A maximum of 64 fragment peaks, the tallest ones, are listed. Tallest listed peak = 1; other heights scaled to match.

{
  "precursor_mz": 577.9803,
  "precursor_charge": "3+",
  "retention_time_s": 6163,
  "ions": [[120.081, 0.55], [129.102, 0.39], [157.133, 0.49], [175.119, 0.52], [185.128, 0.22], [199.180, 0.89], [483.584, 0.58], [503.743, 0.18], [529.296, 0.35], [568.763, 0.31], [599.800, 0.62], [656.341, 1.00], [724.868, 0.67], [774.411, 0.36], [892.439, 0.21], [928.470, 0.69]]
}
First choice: AIVHLYNATSPSFRR
Confidence: probable, 90%
Alternative assignments: none
Mods: none
Calculated mass: 1730.9216 Da
Precursor mass error: -1.5 ppm
Intensity explained: 62%
Bond coverage: 5 of 14
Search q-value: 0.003
Source protein: 2-isopropylmalate synthase (leuA, Q88P28)
Location: 125-139
Precursor neutral mass: 1730.919 Da
Residues the ladder does not order: A1-I2, Y6-R14
Peak annotations: 120.081: Imm-F, 157.133: a2, 175.119: y1, 185.128: b2, 483.584: y12^3, 599.800: y10^2, 656.341: y11^2, 724.868: y12^2, 774.411: y13^2

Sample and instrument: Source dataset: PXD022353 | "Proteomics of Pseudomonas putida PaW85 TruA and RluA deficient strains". Organism(s): Pseudomonas putida KT2440. The sample: strain: PaW85 (KT2440 isogenic); material: whole cells; genotype: rluA deletion; medium: M9 glucose + casamino acids; time: mid-log phase. Proteolytic enzyme: trypsin. Recorded on LTQ Orbitrap XL.